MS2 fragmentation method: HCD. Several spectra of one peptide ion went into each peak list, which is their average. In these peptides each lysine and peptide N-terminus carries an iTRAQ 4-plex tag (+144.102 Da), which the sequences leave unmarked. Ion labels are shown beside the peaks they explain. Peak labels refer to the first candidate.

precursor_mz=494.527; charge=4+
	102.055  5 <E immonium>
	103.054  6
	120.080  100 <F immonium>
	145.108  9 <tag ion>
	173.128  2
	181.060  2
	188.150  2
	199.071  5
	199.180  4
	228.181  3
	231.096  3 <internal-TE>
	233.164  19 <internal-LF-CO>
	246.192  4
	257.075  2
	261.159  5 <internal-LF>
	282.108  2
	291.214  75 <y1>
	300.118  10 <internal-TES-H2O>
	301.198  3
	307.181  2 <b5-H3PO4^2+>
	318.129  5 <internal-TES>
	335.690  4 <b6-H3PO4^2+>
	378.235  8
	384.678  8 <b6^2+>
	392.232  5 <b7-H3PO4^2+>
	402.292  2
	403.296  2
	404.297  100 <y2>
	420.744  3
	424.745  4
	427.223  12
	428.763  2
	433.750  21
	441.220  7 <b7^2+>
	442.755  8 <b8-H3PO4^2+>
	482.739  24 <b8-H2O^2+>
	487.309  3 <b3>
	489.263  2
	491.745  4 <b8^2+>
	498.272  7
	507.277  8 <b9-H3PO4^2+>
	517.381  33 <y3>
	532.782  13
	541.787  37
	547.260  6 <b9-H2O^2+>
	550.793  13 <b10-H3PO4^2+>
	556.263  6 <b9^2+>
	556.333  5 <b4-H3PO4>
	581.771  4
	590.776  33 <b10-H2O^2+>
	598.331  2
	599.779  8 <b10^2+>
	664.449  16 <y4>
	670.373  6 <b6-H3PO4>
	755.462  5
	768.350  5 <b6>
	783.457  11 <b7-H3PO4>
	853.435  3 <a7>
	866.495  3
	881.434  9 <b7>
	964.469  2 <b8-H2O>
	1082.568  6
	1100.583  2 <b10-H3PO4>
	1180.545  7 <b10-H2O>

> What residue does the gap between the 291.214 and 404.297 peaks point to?
The residue matching the gap of 113.083 is leucine or isoleucine (L/I), residue mass 113.084.

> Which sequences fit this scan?
RVSS[+79.9663]GGLTESLFILK
Match probability: 90%
Alternatives: RVS[+79.9663]SGGLTESLFILK - 5%
These differ only in where the modification sits.